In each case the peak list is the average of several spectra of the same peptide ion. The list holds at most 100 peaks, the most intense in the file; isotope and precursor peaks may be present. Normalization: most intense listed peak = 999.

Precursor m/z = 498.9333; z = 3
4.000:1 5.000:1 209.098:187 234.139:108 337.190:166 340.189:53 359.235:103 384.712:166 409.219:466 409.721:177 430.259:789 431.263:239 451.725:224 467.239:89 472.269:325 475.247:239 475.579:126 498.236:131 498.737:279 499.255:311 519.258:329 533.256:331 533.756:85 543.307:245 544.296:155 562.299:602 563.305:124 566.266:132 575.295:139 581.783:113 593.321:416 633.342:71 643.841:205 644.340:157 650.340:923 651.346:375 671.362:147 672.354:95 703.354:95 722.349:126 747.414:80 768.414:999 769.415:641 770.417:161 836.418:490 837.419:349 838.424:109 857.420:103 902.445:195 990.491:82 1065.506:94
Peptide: AHKPAGPWGYPVSK
Assignment confidence: almost certain
PTMs: none
Formula: C71H103N19O17
Calculated mass: 1493.7779 Da
Intensity explained: 59%
Annotation:
mz,ion
234.139,y2
430.259,y4
593.321,y5
650.340,y6
836.418,y7
467.239,y8++
990.491,y9
643.841,y12++
475.247,y13+++
209.098,b2
337.190,b3
562.299,b6
902.445,b9
451.725,b9++
1065.506,b10
533.256,b10++
581.783,b11++
575.295,y5-H2O
703.354,y13-H2O++
544.296,b6-H2O
566.266,int. PAGPWG
431.263,y4 13C
475.579,y13+++ 13C
533.756,b10++ 13C
563.305,b6 13C
644.340,y12++ 13C
651.346,y6 13C
837.419,y7 13C
838.424,y7 13C2

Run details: The sample was obtained from Zea mays. Fragmentation by CID.